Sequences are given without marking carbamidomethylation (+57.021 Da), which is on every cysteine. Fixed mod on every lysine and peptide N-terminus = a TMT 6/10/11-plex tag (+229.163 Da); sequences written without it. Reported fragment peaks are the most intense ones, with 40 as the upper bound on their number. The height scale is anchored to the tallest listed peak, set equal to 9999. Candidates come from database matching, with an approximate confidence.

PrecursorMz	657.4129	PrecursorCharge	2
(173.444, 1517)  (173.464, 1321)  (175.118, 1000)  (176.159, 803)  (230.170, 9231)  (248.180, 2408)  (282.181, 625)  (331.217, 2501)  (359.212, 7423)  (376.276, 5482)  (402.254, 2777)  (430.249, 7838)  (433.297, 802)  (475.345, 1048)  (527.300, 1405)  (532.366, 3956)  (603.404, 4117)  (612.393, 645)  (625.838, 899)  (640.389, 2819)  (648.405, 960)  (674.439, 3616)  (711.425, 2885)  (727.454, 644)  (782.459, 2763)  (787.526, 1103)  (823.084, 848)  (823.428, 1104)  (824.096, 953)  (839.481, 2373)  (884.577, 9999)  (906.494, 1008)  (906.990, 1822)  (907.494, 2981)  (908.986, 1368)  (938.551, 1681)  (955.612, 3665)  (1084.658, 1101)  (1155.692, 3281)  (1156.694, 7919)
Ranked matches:
1. EAPLAAGVK (99%)
Modifications: only the fixed ones
Chemical formula: C54[13C]8H106N12[15N]2O16
Theoretical neutral mass: 1312.8120 Da
Bonds covered: 8 of 8
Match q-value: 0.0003
Neutral mass: 1312.811 Da
Order taken from the database: none
Annotation:
(173.444, 1517)(none)  (173.464, 1321)(none)  (175.118, 1000)(none)  (176.159, 803)(none)  (230.170, 9231)(whole tag)  (248.180, 2408)(none)  (282.181, 625)(int. APL)  (331.217, 2501)(a1)  (359.212, 7423)(b1)  (376.276, 5482)(y1)  (402.254, 2777)(a2)  (430.249, 7838)(b2)  (433.297, 802)(none)  (475.345, 1048)(y2)  (527.300, 1405)(b3)  (532.366, 3956)(y3)  (603.404, 4117)(y4)  (612.393, 645)(a4)  (625.838, 899)(none)  (640.389, 2819)(b4)  (648.405, 960)(p-H2O²⁺)  (674.439, 3616)(y5)  (711.425, 2885)(b5)  (727.454, 644)(none)  (782.459, 2763)(b6)  (787.526, 1103)(y6)  (823.084, 848)(none)  (823.428, 1104)(none)  (824.096, 953)(none)  (839.481, 2373)(b7)  (884.577, 9999)(y7)  (906.494, 1008)(none)  (906.990, 1822)(none)  (907.494, 2981)(none)  (908.986, 1368)(none)  (938.551, 1681)(b8)  (955.612, 3665)(y8)  (1084.658, 1101)(none)  (1155.692, 3281)(none)  (1156.694, 7919)(none)

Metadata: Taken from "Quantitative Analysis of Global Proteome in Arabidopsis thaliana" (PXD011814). The material is from Arabidopsis thaliana. Experimental condition: material: seedling. The protease here was trypsin. Instrument = Q Exactive; fragmentation = HCD.